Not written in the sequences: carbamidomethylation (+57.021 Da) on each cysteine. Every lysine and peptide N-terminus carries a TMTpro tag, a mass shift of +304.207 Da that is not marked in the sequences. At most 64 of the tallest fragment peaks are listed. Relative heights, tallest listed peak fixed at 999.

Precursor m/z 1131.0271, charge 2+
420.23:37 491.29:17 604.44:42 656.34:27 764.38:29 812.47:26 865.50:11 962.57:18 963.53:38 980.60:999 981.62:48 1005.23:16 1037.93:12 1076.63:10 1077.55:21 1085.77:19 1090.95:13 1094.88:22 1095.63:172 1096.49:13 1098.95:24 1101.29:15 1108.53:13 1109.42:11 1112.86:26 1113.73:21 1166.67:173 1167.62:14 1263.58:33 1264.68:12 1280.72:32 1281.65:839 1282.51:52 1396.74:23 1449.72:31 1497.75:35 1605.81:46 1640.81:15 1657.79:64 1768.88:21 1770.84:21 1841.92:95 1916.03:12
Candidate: DALCTDDADPAGVYFGNR
Reliability: firm
Chemical formula: C90[13C]7H146N24[15N]2O34S | Protein: Glycosyl hydrolase (DEJ46_34630, A0A5P2B1J3) | Protein's organism: Streptomyces venezuelae | Observed mass: 2260.040 Da | Stretches of unproven order: D7-D9, P10-A11, G12-V13, G16-R18
Assigned peaks:
420.23 37 b1+
491.29 17 ?
604.44 42 b3+
656.34 27 y5+
764.38 29 b4+
812.47 26 y7+
865.50 11 ?
962.57 18 ?
963.53 38 ?
980.60 999 y9+
981.62 48 y9+ isotope
1005.23 16 ?
1037.93 12 ?
1076.63 10 ?
1077.55 21 ?
1085.77 19 ?
1090.95 13 ?
1094.88 22 ?
1095.63 172 y10+ or b7+
1096.49 13 ?
1098.95 24 ?
1101.29 15 ?
1108.53 13 ?
1109.42 11 ?
1112.86 26 ?
1113.73 21 ?
1166.67 173 y11+ or b8+
1167.62 14 ?
1263.58 33 ?
1264.68 12 ?
1280.72 32 ?
1281.65 839 y12+
1282.51 52 y12+ isotope
1396.74 23 y13+
1449.72 31 b11+
1497.75 35 y14+
1605.81 46 b13+
1640.81 15 ?
1657.79 64 y15+
1768.88 21 b14+
1770.84 21 y16+
1841.92 95 y17+
1916.03 12 b15+

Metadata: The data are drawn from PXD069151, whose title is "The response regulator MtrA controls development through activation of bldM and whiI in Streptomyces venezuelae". Species: Streptomyces venezuelae. The digestion used trypsin. Instrument: Orbitrap Eclipse (fragmentation by CID). Fragment m/z values are accurate only to about 0.5.